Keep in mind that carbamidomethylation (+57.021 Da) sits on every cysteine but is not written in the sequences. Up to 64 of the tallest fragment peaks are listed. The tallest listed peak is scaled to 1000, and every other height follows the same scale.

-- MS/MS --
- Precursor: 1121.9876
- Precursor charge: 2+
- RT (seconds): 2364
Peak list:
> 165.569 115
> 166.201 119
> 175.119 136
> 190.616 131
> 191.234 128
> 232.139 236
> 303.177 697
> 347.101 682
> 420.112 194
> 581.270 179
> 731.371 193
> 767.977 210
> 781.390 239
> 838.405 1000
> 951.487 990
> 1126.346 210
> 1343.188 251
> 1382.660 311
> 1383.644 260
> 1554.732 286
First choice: ACDLNDGDGCTILGSLYDAGR (secure)
Modifications: only the fixed ones
Theoretical neutral mass: 2241.9630 Da
Precursor error: -1.1 ppm
Matched intensity: 72%
Bonds covered: 10 of 20
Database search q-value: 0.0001
Source protein: Putative beta-lactamase HcpC (hcpC, O25728)
Protein positions: 163-183
Species: Helicobacter pylori
Residues the ladder does not order: A1-D3, L4-D6, G7-D8, G9-I12, S15-L16, Y17-D18
Fragment annotation:
175.119	y1
232.139	y2
303.177	y3
347.101	b3
581.270	y5
781.390	y7
838.405	y8
951.487	y9
1382.660	y13
1554.732	y15

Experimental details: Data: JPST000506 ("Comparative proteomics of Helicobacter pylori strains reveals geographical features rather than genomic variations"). Cleavage enzyme: trypsin.